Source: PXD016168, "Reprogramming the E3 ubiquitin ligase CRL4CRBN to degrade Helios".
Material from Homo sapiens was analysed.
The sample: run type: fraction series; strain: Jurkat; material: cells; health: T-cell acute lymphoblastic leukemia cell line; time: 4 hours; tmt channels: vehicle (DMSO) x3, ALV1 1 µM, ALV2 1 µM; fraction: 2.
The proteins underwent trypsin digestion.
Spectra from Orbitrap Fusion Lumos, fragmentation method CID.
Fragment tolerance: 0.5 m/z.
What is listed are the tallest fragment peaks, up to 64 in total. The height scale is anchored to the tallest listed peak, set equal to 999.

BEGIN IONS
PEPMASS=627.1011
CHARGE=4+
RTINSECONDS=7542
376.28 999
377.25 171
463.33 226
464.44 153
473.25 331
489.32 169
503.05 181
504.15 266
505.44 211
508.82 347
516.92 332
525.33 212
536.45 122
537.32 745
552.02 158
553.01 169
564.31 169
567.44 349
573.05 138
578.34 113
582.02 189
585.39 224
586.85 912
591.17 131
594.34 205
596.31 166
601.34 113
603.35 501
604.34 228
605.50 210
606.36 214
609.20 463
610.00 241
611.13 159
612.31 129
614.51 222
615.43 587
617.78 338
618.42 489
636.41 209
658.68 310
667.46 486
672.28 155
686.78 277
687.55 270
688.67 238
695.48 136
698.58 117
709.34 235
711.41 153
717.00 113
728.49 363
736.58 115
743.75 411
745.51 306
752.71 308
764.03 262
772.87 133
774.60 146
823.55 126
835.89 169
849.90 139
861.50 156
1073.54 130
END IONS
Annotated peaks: 376.28 (y1), 489.32 (y2), 603.35 (y3), 516.92 (y8^2+), 567.44 (y9^2+), 617.78 (y10^2+), 667.46 (y11^2+), 717.00 (y12^2+), 745.51 (y13^2+), 1073.54 (b8), 636.41 (b10^2+), 686.78 (b11^2+), 772.87 (b13^2+), 823.55 (b14^2+), 585.39 (y3-18), 728.49 (b12-18^2+), 377.25 (y1 isotope), 604.34 (y3 isotope)
Potential peptides:
  (+229.16)-QVETEEAGVVTTATASVNLK(+229.16), probability 0.99
Mods: a TMT 6/10/11-plex tag on the N-terminus and a TMT 6/10/11-plex tag on K20 | Chemical formula: C102[13C]8H187N25[15N]2O38 | Theoretical neutral mass: 2504.3739 Da | Precursor mass error: +0.5 ppm | Share of listed intensity explained: 33% | Bonds covered: 11 of 19 | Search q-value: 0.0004 | Species: Homo sapiens | Observed mass: 2504.375 Da